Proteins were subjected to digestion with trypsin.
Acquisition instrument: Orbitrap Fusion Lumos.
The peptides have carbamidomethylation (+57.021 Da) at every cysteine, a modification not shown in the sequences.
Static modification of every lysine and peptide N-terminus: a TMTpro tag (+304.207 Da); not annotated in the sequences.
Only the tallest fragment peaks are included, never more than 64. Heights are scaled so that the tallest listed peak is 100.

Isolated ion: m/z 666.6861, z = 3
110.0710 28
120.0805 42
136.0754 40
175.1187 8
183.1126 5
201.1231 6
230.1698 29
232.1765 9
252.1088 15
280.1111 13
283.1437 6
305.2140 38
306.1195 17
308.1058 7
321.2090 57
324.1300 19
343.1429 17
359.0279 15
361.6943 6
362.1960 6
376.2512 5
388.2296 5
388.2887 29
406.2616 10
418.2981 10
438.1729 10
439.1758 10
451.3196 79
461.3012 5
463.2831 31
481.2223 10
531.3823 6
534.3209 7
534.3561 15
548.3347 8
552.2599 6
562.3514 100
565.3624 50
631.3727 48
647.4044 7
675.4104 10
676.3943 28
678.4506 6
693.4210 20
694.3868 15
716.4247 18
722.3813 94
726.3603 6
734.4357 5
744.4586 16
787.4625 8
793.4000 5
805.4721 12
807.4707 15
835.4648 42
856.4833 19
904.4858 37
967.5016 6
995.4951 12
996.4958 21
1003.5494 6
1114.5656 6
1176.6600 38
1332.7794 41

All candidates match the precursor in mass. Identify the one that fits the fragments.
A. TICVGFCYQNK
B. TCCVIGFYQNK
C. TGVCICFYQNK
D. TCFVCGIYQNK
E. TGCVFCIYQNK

C

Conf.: high
Matched peaks:
451.3196: y1
565.3624: y2
693.4210: y3
856.4833: y4
1003.5494: y5
406.2616: b1
463.2831: b2
562.3514: b3
722.3813: b4
835.4648: b5
995.4951: b6
548.3347: y2-NH3
675.4104: y3-H2O
676.3943: y3-NH3
534.3561: a3
694.3868: a4
807.4707: a5
967.5016: a6
280.1111: internal-CF-CO
308.1058: internal-CF
120.0805: Imm-F
136.0754: Imm-Y
305.2140: tag ion